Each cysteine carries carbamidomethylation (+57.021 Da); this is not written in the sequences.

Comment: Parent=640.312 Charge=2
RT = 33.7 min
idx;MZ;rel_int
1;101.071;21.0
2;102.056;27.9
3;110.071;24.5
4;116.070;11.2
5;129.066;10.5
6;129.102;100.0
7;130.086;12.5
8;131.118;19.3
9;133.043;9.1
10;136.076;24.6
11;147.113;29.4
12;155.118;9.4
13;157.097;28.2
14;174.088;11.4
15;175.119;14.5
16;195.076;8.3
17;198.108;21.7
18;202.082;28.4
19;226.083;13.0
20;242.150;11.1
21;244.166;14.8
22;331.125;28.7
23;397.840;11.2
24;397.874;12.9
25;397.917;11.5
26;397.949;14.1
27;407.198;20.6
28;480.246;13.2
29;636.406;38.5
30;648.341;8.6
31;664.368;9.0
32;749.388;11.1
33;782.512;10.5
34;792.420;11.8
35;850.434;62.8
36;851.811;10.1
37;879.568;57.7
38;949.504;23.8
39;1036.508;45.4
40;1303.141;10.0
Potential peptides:
- NSEVTTLQMEK (99%)
Modified residues: none
Calculated monoisotopic mass: 1278.6126 Da
Share of listed intensity explained: 45%
Bond coverage: 7 of 10
Protein: ELKS/RAB6-interacting/CAST family member 2 (A0A5K4FCC9)
Residues: 805-815
Residues whose order the peaks leave open: N1-S2, L7-Q8, M9-E10
Peak identities: {"imm Q": 101.071, "imm E": 102.056, "y1-H2O": 129.102, "y1-NH3": 130.086, "y1": 147.113, "a2": 174.088, "b2": 202.082, "b3": 331.125, "y3": 407.198, "y5": 648.341, "y6": 749.388, "y7": 850.434, "y8": 949.504}

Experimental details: The sample comes from Schistosoma mansoni. Sample details: material: esophageal fragment; time: adult, 45 days after mouse infection. Protease: trypsin.